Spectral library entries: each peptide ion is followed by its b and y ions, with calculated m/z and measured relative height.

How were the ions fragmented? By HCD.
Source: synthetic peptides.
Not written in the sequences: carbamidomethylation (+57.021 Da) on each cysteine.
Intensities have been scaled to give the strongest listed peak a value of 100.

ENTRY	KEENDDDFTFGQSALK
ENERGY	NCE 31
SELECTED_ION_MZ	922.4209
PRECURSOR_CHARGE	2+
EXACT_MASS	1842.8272
# ProductMz,Height,Annotation
147.1128,56,y1
258.1448,22,b2
260.1969,61,y2
331.2340,33,y3
387.1874,39,b3
418.2660,72,y4
546.3246,17,y5
603.3461,100,y6
616.2573,39,b5
731.2842,33,b6
750.4145,67,y7
757.3075,11,b13²⁺
846.3112,50,b7
851.4622,72,y8
993.3796,28,b8
998.5306,67,y9
1094.4272,50,b9
1113.5575,39,y10
1228.5845,39,y11
1241.4957,39,b10
1298.5172,17,b11
1343.6113,28,y12
1457.6543,28,y13
1586.6969,28,y14
1697.7289,6,b15
1715.7395,11,y15

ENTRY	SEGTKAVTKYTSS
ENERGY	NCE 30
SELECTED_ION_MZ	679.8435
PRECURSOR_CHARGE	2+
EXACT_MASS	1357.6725
# ProductMz,Height,Annotation
106.0499,5,y1
193.0819,46,y2
217.0819,64,b2
274.1034,27,b3
294.1296,42,y3
375.1510,31,b4
451.7507,7,b9²⁺
457.1929,26,y4
492.7717,17,y9²⁺
503.2460,13,b5
533.2824,31,b10²⁺
543.2955,9,y10²⁺
571.8062,62,y11²⁺
574.2831,44,b6
583.8062,100,b11²⁺
585.2878,33,y5
627.3223,60,b12²⁺
636.3275,29,y12²⁺
673.3515,64,b7
686.3356,61,y6
774.3992,30,b8
785.4039,43,y7
856.4411,73,y8
902.4942,35,b9
984.5360,21,y9
1065.5575,39,b10
1142.6052,12,y11
1166.6052,7,b11

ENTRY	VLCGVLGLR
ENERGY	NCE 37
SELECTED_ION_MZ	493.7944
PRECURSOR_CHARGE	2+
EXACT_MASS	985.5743
# ProductMz,Height,Annotation
175.1190,19,y1
213.1598,17,b2
288.2030,2,y2
345.2245,22,y3
373.1904,2,b3
387.7182,4,y7²⁺
430.2119,5,b4
458.3085,34,y4
557.3770,12,y5
614.3984,65,y6
774.4291,100,y7
887.5131,11,y8

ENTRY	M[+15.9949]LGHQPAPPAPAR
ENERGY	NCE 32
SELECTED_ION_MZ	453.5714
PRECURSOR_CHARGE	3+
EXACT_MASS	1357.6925
# ProductMz,Height,Annotation
175.1190,6,y1
256.1530,12,y5²⁺
261.1267,2,b2
292.1365,19,b5²⁺
304.6794,39,y6²⁺
318.1482,1,b3
340.6629,9,b6²⁺
343.2088,10,y3
376.1814,5,b7²⁺
414.2459,8,y4
424.7078,2,b8²⁺
455.2071,9,b4
473.2342,1,b9²⁺
511.2987,75,y5
583.2657,38,b5
608.3515,100,y6
679.3886,2,y7
751.3556,17,b7
776.4413,5,y8

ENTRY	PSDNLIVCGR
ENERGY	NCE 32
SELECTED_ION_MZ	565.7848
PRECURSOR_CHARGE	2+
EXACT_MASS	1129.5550
# ProductMz,Height,Annotation
175.1190,7,y1
185.0921,20,b2
232.1404,8,y2
300.1190,19,b3
392.1711,24,y3
414.1619,19,b4
491.2395,73,y4
527.2460,22,b5
604.3235,100,y5
640.3301,7,b6
717.4076,26,y6
739.3985,3,b7
831.4506,33,y7
946.4775,48,y8
1033.5095,81,y9

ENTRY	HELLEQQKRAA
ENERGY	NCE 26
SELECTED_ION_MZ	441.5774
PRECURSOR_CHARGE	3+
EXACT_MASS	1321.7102
# ProductMz,Height,Annotation
161.0921,2,y2
223.1477,2,y4²⁺
267.1088,44,b2
287.1770,3,y5²⁺
311.6634,10,b5²⁺
317.1932,19,y3
351.2063,13,y6²⁺
375.6927,5,b6²⁺
380.1928,33,b3
415.7276,14,y7²⁺
445.2881,48,y4
472.2696,21,y8²⁺
493.2769,52,b4
528.8116,76,y9²⁺
573.3467,43,y5
593.3329,100,y10²⁺
622.3195,54,b5
701.4053,21,y6
750.3781,11,b6
830.4479,14,y7
878.4366,2,b7
943.5320,3,y8

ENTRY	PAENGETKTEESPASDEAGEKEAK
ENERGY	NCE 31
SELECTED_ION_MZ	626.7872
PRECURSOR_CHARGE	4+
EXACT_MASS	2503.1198
# ProductMz,Height,Annotation
147.1128,17,y1
169.0972,58,b2
218.1499,66,y2
298.1397,30,b3
331.1794,13,y6²⁺
347.1925,11,y3
366.6980,49,y7²⁺
411.1982,12,y12³⁺
412.1827,18,b4
431.2193,23,y8²⁺
464.7222,11,b9²⁺
475.2875,13,y4
488.7327,18,y9²⁺
529.2435,12,b10²⁺
532.2487,32,y10²⁺
559.9199,8,y16³⁺
567.7673,7,y11²⁺
593.7648,19,b11²⁺
598.2467,31,b6
602.6182,11,y17³⁺
616.2937,100,y12²⁺
636.3007,22,y18³⁺
637.2808,76,b12²⁺
659.8097,37,y13²⁺
661.3515,70,y6
698.3221,14,y20³⁺
699.2944,17,b7
721.3257,25,b14²⁺
724.3310,30,y14²⁺
732.3887,60,y7
736.3364,31,y21³⁺
762.9996,36,b22³⁺
764.8417,9,b15²⁺
779.3506,50,y22³⁺
786.6787,11,b23³⁺
788.8523,19,y15²⁺
803.0296,82,y23³⁺
822.3552,53,b16²⁺
827.3893,15,b8
839.3761,49,y16²⁺
861.4312,22,y8
886.8765,24,b17²⁺
976.4582,23,y9
1063.4902,20,y10
1134.5273,16,y11

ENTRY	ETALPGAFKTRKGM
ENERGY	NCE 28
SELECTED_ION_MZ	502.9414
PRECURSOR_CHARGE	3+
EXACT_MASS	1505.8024
# ProductMz,Height,Annotation
150.0583,4,y1
498.2764,5,y9²⁺
546.8028,100,y10²⁺
592.3235,1,y5
603.3448,6,y11²⁺
638.8633,10,y12²⁺
689.3872,1,y13²⁺

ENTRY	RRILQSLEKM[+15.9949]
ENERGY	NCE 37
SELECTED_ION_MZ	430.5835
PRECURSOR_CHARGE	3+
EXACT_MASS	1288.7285
# ProductMz,Height,Annotation
157.1084,10,b2²⁺
166.0532,69,y1
270.1924,6,b4²⁺
294.1482,11,y2
313.2095,5,b2
334.2217,20,b5²⁺
377.7378,78,b6²⁺
423.1908,3,y3
434.2798,41,b7²⁺
498.8011,100,b8²⁺
539.3776,8,b4
562.8486,38,b9²⁺
667.4362,5,b5
754.4683,5,b6
867.5523,6,b7
996.5949,5,b8

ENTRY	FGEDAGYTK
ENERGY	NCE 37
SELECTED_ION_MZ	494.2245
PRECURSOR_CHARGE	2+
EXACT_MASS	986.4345
# ProductMz,Height,Annotation
147.1128,31,y1
205.0972,67,b2
248.1605,93,y2
334.1397,6,b3
411.2238,35,y3
449.1667,3,b4
468.2453,57,y4
520.2038,1,b5
539.2824,73,y5
654.3093,48,y6
783.3519,26,y7
840.3734,100,y8

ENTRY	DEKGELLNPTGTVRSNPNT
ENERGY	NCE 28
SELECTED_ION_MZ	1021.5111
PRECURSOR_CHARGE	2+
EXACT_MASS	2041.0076
# ProductMz,Height,Annotation
234.1084,1,y2
245.0768,2,b2
331.1612,26,y3
373.1718,4,b3
430.1932,6,b4
445.2041,2,y4
532.2361,1,y5
559.2358,23,b5
672.3199,24,b6
688.3373,10,y6
785.4039,32,b7
787.4057,5,y7
835.4288,2,y16²⁺
856.4341,16,b16²⁺
888.4534,4,y8
899.4469,57,b8
904.9605,3,b17²⁺
945.4749,13,y9
961.9819,17,b18²⁺
963.9976,29,y18²⁺
996.4996,2,b9
1046.5225,7,y10
1097.5474,3,b10
1143.5753,100,y11
1257.6182,38,y12
1370.7023,11,y13
1483.7864,1,y14

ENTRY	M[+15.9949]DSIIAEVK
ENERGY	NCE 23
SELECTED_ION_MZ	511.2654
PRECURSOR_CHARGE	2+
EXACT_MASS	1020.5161
# ProductMz,Height,Annotation
147.1128,82,y1
246.1812,60,y2
263.0696,94,b2
350.1017,32,b3
375.2238,19,y3
446.2609,81,y4
463.1857,24,b4
576.2698,12,b5
672.4291,61,y6
759.4611,100,y7
776.3495,17,b7
874.4880,42,y8